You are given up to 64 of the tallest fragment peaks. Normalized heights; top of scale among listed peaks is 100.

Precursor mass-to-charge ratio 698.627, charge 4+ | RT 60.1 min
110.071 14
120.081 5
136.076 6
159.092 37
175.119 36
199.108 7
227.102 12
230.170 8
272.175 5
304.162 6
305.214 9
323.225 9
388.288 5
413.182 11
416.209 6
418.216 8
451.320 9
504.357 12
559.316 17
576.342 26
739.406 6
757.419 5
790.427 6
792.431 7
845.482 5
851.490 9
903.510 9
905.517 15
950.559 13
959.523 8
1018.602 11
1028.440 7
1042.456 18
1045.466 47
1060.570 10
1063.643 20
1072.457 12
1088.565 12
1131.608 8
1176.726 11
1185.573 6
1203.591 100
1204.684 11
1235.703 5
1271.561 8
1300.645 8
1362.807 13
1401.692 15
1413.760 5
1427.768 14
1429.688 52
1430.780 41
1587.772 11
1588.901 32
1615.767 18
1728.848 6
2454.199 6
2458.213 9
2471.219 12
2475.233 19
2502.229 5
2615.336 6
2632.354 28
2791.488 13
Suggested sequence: (tmtpro)-RDPTANEDPEWILVEK(tmtpro)DR
Confidence: 0.99
Chemical formula: C110[13C]14H197N29[15N]4O39
Explained intensity: 56%
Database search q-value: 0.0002
From protein: Reticulocalbin-2 (Rcn2, Q62703)
Position in protein: 220-237
Organism: Rattus norvegicus
Peak annotations: 175.119 is y1, 851.490 is y4, 950.559 is y5, 1063.643 is y6, 1176.726 is y7, 1362.807 is y8, 1588.901 is y10, 576.342 is b2, 845.482 is b5, 959.523 is b6, 1088.565 is b7, 1203.591 is b8, 1300.645 is b9, 1429.688 is b10, 1615.767 is b11, 1728.848 is b12, 559.316 is b2-NH3, 757.419 is b4-NH3, 1185.573 is b8-H2O, 1060.570 is a7, 1401.692 is a10, 1587.772 is a11, 2791.488 is prec, 199.108 is internal-PT, 227.102 is internal-PE, 413.182 is internal-PEW, 159.092 is immonium W, 305.214 is whole tag

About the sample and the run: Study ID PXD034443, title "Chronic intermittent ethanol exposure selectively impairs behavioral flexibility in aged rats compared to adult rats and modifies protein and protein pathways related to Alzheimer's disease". Sample from Rattus norvegicus. Recorded for this sample: material: hippocampus; time: aged (70 weeks old at start); tmt mix: ethanol gavage and water gavage rats; fraction: 17. The sample was digested using trypsin. The instrument used was Q Exactive HF.